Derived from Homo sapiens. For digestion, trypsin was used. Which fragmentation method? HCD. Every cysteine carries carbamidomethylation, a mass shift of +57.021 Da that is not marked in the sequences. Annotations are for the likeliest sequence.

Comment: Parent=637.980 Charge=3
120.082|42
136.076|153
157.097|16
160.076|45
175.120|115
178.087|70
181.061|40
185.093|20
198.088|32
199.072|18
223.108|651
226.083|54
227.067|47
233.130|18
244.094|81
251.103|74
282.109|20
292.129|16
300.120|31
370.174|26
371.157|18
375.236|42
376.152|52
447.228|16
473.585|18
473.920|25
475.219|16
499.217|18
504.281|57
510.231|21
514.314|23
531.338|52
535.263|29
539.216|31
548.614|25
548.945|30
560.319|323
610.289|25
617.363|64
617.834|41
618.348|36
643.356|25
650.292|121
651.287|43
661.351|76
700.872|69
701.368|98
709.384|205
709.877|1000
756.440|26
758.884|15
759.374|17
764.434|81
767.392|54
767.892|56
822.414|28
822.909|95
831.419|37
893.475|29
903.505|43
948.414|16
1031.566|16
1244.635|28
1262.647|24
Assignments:
mz,ion
175.120,y(1) +R
531.338,y(4) +SIR
560.319,y(9)^2
617.834,y(10)^2 +N[+0.9840]
661.351,y(11)^2 +S
709.877,y(12)^2 +P
767.392,y(13)^2 +D
831.419,y(14)^2 +Q
251.103,b(2) +SY
514.314,y(4)-17
643.356,y(5)-17
756.440,y(6)-17
903.505,y(7)-17
1031.566,y(8)-17
700.872,y(12)-18^2
701.368,y(12)-17^2
822.414,y(14)-18^2
822.909,y(14)-17^2
223.108,a(2)
157.097,int. PS-28
185.093,int. PS
244.094,int. QD
282.109,int. DPS-18
292.129,int. YQ
300.120,int. DPS
371.157,int. PSN[+0.9840]A
499.217,int. PSN[+0.9840]AQ
120.082,Imm-F
136.076,Imm-Y
767.892,y(13)^2+i
Candidate: SYQDPSN[+0.9840]AQFLESIRR
Assignment confidence: 98%
Modified residues: deamidation on N7 | Calculated monoisotopic mass: 1910.9123 Da | Bond coverage: 8 of 15 | Species: Homo sapiens | Neutral mass: 1910.918 Da